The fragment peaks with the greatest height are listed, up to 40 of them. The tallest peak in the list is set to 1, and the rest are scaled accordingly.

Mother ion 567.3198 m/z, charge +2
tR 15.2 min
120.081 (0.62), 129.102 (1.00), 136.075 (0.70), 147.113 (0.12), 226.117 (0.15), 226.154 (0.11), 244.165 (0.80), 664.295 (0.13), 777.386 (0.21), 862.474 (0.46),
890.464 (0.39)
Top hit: YDQTRLLPK (0.99)
Mods: none; Molecular formula: C51H84N14O15; Theoretical neutral mass: 1132.6241 Da; Mass error: +0.9 ppm; Measured neutral mass: 1132.625 Da; Cleavage: one end was not made by the enzyme
Fragment annotation:
120.081 (0.62) (?), 129.102 (1.00) (y1-H2O), 136.075 (0.70) (Y immonium), 147.113 (0.12) (y1), 226.117 (0.15) (?), 226.154 (0.11) (y2-H2O), 244.165 (0.80) (y2), 664.295 (0.13) (b5), 777.386 (0.21) (b6), 862.474 (0.46) (a7),
890.464 (0.39) (b7)

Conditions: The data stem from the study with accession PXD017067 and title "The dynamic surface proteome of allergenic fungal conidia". The digest was prepared with trypsin. Data acquired on Q Exactive.